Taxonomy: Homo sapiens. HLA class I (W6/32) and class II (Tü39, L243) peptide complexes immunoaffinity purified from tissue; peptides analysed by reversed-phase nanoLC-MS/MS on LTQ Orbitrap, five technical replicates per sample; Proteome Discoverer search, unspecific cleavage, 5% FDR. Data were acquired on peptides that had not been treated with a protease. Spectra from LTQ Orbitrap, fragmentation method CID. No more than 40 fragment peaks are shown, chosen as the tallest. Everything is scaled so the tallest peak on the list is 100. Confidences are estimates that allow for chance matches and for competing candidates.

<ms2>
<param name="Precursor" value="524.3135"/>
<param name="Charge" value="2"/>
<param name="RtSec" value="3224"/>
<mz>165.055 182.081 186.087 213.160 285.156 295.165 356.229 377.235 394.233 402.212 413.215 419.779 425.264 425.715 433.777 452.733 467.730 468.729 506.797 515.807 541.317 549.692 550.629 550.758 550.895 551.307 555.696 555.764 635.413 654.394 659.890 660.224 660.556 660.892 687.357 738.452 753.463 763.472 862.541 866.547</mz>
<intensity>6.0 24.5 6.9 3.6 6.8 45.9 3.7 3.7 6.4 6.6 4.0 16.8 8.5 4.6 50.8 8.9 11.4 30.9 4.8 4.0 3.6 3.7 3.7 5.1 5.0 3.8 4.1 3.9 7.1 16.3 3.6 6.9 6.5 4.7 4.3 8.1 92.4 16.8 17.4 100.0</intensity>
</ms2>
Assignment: GQVQKIVLY (99%)
Chemical formula: C49H82N12O13
Matched intensity: 72%
Backbone bonds with an ion: 6 of 8
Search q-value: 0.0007
From protein: Clathrin heavy chain 1 (CLTC, Q00610)
Observed mass: 1046.612 Da
What each peak is: 182.08 [y1]; 186.09 [b2]; 213.16 [internal IV]; 285.16 [b3]; 295.17 [y2]; 356.23 [internal VQK]; 377.24 [b7^2]; 394.23 [y3]; 413.22 [b4]; 425.26 [b8-NH3^2]; 433.78 [b8^2]; 635.41 [y5]; 654.39 [b6]; 753.46 [b7]; 763.47 [y6]; 862.54 [y7]; 866.55 [b8]